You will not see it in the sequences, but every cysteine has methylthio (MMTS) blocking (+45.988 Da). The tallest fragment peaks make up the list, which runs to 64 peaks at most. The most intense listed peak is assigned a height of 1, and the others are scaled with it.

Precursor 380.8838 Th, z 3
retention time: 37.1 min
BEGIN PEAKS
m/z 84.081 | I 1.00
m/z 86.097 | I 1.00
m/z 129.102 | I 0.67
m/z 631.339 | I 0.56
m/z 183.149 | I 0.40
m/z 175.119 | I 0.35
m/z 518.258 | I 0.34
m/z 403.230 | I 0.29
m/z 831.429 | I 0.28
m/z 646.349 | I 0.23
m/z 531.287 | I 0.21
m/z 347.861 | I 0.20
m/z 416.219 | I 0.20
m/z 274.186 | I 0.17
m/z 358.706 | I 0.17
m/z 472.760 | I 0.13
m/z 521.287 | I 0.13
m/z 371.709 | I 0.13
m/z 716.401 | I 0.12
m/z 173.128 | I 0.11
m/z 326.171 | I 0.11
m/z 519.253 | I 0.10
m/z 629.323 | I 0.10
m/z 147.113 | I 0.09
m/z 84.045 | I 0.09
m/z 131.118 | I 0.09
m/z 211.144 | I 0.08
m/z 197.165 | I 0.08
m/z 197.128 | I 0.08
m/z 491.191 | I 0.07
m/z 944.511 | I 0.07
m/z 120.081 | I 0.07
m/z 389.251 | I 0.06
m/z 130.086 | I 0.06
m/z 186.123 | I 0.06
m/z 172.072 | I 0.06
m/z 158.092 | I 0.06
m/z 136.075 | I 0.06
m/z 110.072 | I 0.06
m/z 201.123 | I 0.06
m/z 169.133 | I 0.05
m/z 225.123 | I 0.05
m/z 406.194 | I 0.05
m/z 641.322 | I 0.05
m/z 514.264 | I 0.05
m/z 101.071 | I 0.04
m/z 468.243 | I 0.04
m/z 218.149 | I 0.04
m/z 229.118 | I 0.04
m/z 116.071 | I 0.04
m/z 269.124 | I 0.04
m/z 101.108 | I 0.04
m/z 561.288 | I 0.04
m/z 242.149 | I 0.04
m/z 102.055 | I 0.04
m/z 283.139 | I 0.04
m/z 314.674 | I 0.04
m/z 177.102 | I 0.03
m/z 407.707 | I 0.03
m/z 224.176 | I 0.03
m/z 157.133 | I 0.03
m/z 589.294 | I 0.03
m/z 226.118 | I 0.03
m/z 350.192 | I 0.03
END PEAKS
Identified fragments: 175.12 (y1+), 274.19 (y2+), 403.23 (y3+), 531.29 (y4+), 716.40 (y6+), 358.71 (y6++), 831.43 (y7+), 416.22 (y7++), 944.51 (y8+), 472.76 (y8++), 521.29 (y9++), 347.86 (y9+++), 197.13 (b2+), 158.09 (y1-NH3+), 514.26 (y4-NH3+), 350.19 (y6-NH3++), 407.71 (y7-NH3++), 169.13 (a2+), 326.17 (int PID), 84.05 (immonium E-H2O), 84.08 (immonium K-NH3), 86.10 (immonium L/I), 101.07 (immonium Q), 101.11 (immonium K), 102.06 (immonium E)
Candidate peptides:
- VPIDGKQEVR	0.99
Mods: none
Calculated monoisotopic mass: 1139.6299 Da
Explained intensity: 54%
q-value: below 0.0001
From protein: Plasma membrane-associated coenzyme Q6 reductase PGA3 (PGA3, Q12746)
Protein's organism: Saccharomyces cerevisiae
Neutral mass: 1139.630 Da
Order not fixed by the main ion series: G5-K6

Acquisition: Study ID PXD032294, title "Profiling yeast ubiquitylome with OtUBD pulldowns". Source species: Saccharomyces cerevisiae. Conditions of this sample: material: whole cell lysate, affinity pulldown eluate; medium: YPD; time: mid-exponential phase. The digestion used trypsin. These spectra were measured on Q Exactive.